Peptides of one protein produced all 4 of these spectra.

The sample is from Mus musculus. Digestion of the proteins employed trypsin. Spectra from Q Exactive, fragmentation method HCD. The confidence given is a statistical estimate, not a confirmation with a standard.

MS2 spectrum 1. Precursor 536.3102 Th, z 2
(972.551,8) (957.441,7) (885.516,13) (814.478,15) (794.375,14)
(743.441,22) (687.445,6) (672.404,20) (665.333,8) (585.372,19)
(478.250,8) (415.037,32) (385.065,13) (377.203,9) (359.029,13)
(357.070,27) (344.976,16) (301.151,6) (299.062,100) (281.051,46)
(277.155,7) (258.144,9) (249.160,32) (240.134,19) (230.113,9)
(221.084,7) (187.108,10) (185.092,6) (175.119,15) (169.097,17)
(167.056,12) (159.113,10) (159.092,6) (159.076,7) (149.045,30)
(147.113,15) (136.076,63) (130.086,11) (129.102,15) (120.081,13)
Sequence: VSAAASPSLIR
Confidence: high
Fragment matches:
(972.551,8)(y10) (957.441,7)(n/a) (885.516,13)(y9) (814.478,15)(y8) (794.375,14)(n/a)
(743.441,22)(y7) (687.445,6)(n/a) (672.404,20)(y6) (665.333,8)(n/a) (585.372,19)(y5)
(478.250,8)(n/a) (415.037,32)(n/a) (385.065,13)(n/a) (377.203,9)(n/a) (359.029,13)(n/a)
(357.070,27)(n/a) (344.976,16)(n/a) (301.151,6)(int(SAAA)) (299.062,100)(n/a) (281.051,46)(n/a)
(277.155,7)(n/a) (258.144,9)(b3) (249.160,32)(n/a) (240.134,19)(b3-H2O) (230.113,9)(int(SAA))
(221.084,7)(n/a) (187.108,10)(b2) (185.092,6)(n/a) (175.119,15)(y1) (169.097,17)(b2-H2O)
(167.056,12)(n/a) (159.113,10)(a2) (159.092,6)(n/a) (159.076,7)(n/a) (149.045,30)(n/a)
(147.113,15)(n/a) (136.076,63)(n/a) (130.086,11)(n/a) (129.102,15)(n/a) (120.081,13)(n/a)

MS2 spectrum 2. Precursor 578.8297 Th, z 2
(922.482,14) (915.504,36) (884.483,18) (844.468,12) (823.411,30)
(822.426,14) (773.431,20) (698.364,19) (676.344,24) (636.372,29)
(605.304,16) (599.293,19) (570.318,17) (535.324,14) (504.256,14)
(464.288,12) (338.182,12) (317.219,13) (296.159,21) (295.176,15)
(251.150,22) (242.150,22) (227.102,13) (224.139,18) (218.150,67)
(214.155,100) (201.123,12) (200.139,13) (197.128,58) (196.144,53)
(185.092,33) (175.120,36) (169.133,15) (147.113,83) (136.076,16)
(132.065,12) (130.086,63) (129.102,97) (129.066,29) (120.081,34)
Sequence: QIAAHTAFVAK
Confidence: high
Fragment matches:
(922.482,14)(b9-NH3) (915.504,36)(y9) (884.483,18)(n/a) (844.468,12)(y8) (823.411,30)(b8-NH3)
(822.426,14)(b8-H2O) (773.431,20)(y7) (698.364,19)(n/a) (676.344,24)(b7-NH3) (636.372,29)(y6)
(605.304,16)(b6-NH3) (599.293,19)(n/a) (570.318,17)(precursor-NH3++) (535.324,14)(y5) (504.256,14)(b5-NH3)
(464.288,12)(y4) (338.182,12)(b7-H2O++) (317.219,13)(y3) (296.159,21)(b3-NH3) (295.176,15)(b3-H2O)
(251.150,22)(n/a) (242.150,22)(b2) (227.102,13)(n/a) (224.139,18)(b2-H2O) (218.150,67)(y2)
(214.155,100)(a2) (201.123,12)(y2-NH3) (200.139,13)(y2-H2O) (197.128,58)(n/a) (196.144,53)(n/a)
(185.092,33)(n/a) (175.120,36)(n/a) (169.133,15)(n/a) (147.113,83)(y1) (136.076,16)(n/a)
(132.065,12)(n/a) (130.086,63)(y1-NH3) (129.102,97)(y1-H2O) (129.066,29)(n/a) (120.081,34)(imm(F))

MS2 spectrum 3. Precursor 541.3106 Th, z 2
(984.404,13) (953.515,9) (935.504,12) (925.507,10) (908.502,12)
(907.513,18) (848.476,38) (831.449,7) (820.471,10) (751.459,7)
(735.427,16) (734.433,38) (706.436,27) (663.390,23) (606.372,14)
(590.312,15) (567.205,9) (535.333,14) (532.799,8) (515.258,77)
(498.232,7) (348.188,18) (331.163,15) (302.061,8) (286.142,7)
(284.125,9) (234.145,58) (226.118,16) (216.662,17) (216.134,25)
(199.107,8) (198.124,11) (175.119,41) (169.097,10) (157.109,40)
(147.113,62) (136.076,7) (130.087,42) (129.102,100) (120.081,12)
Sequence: RPPLAAGANSK
Confidence: high
Fragment matches:
(984.404,13)(n/a) (953.515,9)(n/a) (935.504,12)(b10) (925.507,10)(y10) (908.502,12)(n/a)
(907.513,18)(a10) (848.476,38)(b9) (831.449,7)(b9-NH3) (820.471,10)(n/a) (751.459,7)(n/a)
(735.427,16)(n/a) (734.433,38)(b8) (706.436,27)(a8) (663.390,23)(b7) (606.372,14)(b6)
(590.312,15)(n/a) (567.205,9)(n/a) (535.333,14)(b5) (532.799,8)(precursor-NH3++) (515.258,77)(n/a)
(498.232,7)(n/a) (348.188,18)(y3) (331.163,15)(y3-NH3) (302.061,8)(n/a) (286.142,7)(n/a)
(284.125,9)(n/a) (234.145,58)(y2) (226.118,16)(n/a) (216.662,17)(n/a) (216.134,25)(y2-H2O)
(199.107,8)(n/a) (198.124,11)(n/a) (175.119,41)(n/a) (169.097,10)(n/a) (157.109,40)(n/a)
(147.113,62)(y1) (136.076,7)(n/a) (130.087,42)(y1-NH3) (129.102,100)(y1-H2O) (120.081,12)(n/a)

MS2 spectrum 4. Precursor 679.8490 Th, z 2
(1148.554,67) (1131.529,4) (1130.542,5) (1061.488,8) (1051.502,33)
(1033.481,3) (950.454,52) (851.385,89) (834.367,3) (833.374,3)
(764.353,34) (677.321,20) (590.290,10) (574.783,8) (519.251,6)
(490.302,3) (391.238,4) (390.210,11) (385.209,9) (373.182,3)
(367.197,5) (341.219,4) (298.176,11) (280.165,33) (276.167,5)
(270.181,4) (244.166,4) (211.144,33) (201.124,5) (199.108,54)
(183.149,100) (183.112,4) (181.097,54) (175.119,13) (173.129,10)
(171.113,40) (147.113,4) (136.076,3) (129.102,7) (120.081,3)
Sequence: PLPTVSSSAENTR
Confidence: high
Fragment matches:
(1148.554,67)(y11) (1131.529,4)(y11-NH3) (1130.542,5)(y11-H2O) (1061.488,8)(n/a) (1051.502,33)(y10)
(1033.481,3)(y10-H2O) (950.454,52)(y9) (851.385,89)(y8) (834.367,3)(y8-NH3) (833.374,3)(y8-H2O)
(764.353,34)(y7) (677.321,20)(y6) (590.290,10)(y5) (574.783,8)(y11++) (519.251,6)(y4)
(490.302,3)(b5-H2O) (391.238,4)(b4-H2O) (390.210,11)(y3) (385.209,9)(int(PTVS)) (373.182,3)(y3-NH3)
(367.197,5)(n/a) (341.219,4)(n/a) (298.176,11)(int(PTV)) (280.165,33)(int(PTV-H2O)) (276.167,5)(y2)
(270.181,4)(n/a) (244.166,4)(n/a) (211.144,33)(b2) (201.124,5)(int(TV)) (199.108,54)(int(PT))
(183.149,100)(a2) (183.112,4)(int(TV-H2O)) (181.097,54)(int(PT-H2O)) (175.119,13)(y1) (173.129,10)(int(TV-CO))
(171.113,40)(int(PT-CO)) (147.113,4)(n/a) (136.076,3)(n/a) (129.102,7)(n/a) (120.081,3)(n/a)

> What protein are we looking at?
Lamina-associated polypeptide 2, isoforms alpha/zeta (Tmpo, Q61033).

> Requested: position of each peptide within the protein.
RPPLAAGANSK (50-60), PLPTVSSSAENTR (160-172), VSAAASPSLIR (303-313), QIAAHTAFVAK (580-590).

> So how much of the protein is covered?
They account for 46 of the protein's 693 residues (7%).